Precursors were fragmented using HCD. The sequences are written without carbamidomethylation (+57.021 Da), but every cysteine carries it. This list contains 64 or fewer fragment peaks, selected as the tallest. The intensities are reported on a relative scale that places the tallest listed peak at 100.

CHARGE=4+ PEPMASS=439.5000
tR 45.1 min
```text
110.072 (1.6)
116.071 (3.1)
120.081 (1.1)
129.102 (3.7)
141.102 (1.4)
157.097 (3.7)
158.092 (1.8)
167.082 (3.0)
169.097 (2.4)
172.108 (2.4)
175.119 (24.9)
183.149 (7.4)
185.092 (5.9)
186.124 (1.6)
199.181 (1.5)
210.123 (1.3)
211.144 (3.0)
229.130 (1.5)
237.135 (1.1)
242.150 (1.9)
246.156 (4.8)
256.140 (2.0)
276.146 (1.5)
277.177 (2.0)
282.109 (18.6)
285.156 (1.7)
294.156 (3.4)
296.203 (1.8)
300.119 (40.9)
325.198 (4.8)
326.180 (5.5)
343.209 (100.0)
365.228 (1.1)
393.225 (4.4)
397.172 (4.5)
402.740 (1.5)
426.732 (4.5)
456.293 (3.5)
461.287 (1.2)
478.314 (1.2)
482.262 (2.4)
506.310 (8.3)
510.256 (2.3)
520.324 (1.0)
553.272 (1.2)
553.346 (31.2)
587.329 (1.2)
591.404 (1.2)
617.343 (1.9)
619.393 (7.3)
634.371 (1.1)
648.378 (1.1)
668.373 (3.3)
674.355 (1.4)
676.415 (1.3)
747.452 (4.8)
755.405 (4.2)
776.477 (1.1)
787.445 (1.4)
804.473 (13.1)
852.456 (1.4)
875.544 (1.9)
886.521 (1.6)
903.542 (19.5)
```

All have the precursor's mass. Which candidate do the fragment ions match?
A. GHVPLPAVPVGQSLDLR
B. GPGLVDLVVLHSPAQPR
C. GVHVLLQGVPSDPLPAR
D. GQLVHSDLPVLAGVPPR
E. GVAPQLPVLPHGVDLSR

C

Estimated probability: 90%
Annotated peaks:
* 343.21 = y3
* 300.12 = int PSD
* 553.35 = y5
* 175.12 = y1
* 903.54 = b9
* 282.11 = int PSD-H2O
* 804.47 = b8
* 506.31 = b5
* 183.15 = int PL-CO
* 619.39 = b6
* 185.09 = int PS
* 326.18 = y3-NH3
* 747.45 = b7
* 246.16 = y2
* 325.20 = y3-H2O
* 426.73 = y8++
* 397.17 = int PSDP
* 393.23 = b4
* 755.41 = y7
* 157.10 = b2
* 129.10 = a2
* 456.29 = y4
* 294.16 = b3
* 668.37 = y6
* 167.08 = int PS-H2O
* 211.14 = int PL
* 172.11 = y3++
* 169.10 = int PA
* 510.26 = int PSDPL
* 277.18 = y5++
* 875.54 = a9
* 242.15 = int LQ
* 158.09 = y1-NH3
* 285.16 = int QGV
* 886.52 = b9-NH3
* 110.07 = H immonium
* 276.15 = b3-H2O
* 229.13 = y2-NH3
* 402.74 = b8++
* 141.10 = int PA-CO
* 787.45 = b8-NH3
* 852.46 = y8
* 478.31 = a5
* 237.14 = int VH
* 776.48 = a8
* 365.23 = b7-H2O++